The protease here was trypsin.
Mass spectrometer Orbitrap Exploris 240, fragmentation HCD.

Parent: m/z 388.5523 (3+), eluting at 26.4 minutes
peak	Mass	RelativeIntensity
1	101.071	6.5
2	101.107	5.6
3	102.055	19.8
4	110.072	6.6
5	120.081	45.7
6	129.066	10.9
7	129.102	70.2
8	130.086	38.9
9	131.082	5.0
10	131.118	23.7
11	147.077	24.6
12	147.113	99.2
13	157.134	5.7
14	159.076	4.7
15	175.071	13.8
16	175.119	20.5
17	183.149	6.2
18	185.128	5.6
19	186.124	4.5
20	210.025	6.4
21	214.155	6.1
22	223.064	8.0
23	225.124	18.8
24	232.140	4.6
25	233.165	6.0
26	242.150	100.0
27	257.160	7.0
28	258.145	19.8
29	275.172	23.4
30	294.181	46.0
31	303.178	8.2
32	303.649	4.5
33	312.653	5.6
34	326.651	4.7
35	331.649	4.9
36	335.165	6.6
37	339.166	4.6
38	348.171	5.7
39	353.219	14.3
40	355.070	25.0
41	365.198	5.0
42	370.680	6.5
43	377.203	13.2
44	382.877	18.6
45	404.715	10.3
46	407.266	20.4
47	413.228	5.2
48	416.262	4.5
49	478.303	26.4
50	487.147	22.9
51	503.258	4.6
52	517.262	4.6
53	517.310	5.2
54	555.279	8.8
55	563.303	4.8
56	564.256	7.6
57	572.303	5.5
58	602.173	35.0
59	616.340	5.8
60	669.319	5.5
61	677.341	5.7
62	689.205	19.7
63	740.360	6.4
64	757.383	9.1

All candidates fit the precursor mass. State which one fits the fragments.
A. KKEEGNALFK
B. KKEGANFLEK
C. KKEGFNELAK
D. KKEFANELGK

Answer: A (KKEEGNALFK).

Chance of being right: 99%
Marked peaks:
y1: 147.113
b2^2+: 129.102
y2: 294.181
immonium F: 120.081
y1-17: 130.086
y4: 478.303
y3: 407.266
b4^2+: 258.145
immonium E: 102.055
precursor-17^3+: 382.877
b7: 757.383
b5-17: 555.279
b6-17^2+: 335.165
b7-17^2+: 370.680
b7-17: 740.360
internal-AL-28: 157.134
internal-AL: 185.128
a1: 101.107
b6-17: 669.319
b5: 572.303